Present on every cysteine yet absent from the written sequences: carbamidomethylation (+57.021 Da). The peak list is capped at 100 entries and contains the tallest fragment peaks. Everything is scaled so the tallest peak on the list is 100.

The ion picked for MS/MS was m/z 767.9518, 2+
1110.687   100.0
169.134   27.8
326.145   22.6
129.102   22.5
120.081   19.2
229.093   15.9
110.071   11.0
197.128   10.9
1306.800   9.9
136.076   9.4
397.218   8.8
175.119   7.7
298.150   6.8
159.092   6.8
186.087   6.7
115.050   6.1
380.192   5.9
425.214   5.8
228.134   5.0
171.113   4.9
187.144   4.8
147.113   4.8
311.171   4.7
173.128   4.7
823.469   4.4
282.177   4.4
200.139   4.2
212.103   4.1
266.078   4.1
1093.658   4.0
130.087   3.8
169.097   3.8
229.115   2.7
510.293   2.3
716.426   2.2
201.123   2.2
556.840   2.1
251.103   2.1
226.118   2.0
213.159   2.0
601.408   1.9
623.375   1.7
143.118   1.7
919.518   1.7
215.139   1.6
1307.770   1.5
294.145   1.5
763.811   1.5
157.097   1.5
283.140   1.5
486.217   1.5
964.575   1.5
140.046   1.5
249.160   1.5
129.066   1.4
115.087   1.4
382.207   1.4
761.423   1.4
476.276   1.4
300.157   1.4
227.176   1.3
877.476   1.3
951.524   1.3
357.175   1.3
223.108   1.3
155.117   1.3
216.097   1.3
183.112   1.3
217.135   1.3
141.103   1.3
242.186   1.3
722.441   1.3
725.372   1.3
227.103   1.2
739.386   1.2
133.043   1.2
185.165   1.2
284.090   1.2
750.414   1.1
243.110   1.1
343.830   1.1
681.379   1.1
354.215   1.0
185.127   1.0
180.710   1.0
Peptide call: [Carbamyl]-ANPVPALLDLVNKK
Confidence: 90%
Elemental formula: C69H119N19O20; Calculated mass: 1533.8879 Da; Source protein: Orn/DAP/Arg decarboxylase 2 N-terminal domain-containing protein (NEMVEDRAFT_v1g237274, A7SHW6); Residues: 67-80; Species: Nematostella vectensis; Neutral mass: 1533.889 Da
Annotated peaks: {"b1": 115.050, "y1-H2O": 129.102, "y1-NH3": 130.087, "int PA-CO": 141.103, "y1": 147.113, "int PA": 169.097, "int PV-CO": 169.134, "int AL": 185.127, "int LV-CO": 185.165, "int PV": 197.128, "int NP": 212.103, "int LV": 213.159, "int LL": 227.176, "b2": 229.093, "a3": 298.150, "int NPV": 311.171, "b3": 326.145, "a4": 397.218, "b4": 425.214, "int PALLD": 510.293, "y5": 601.408, "int PALLDL": 623.375, "y6": 716.426, "y10-NH3": 1093.658, "y10": 1110.687, "y12": 1306.800}

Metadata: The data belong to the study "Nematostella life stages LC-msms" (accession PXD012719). The sample comes from Nematostella vectensis. Digestion of the proteins employed trypsin. The instrument used was Q Exactive. The peak lists were processed by MaxQuant, which moves fragments of known charge to their 1+ m/z.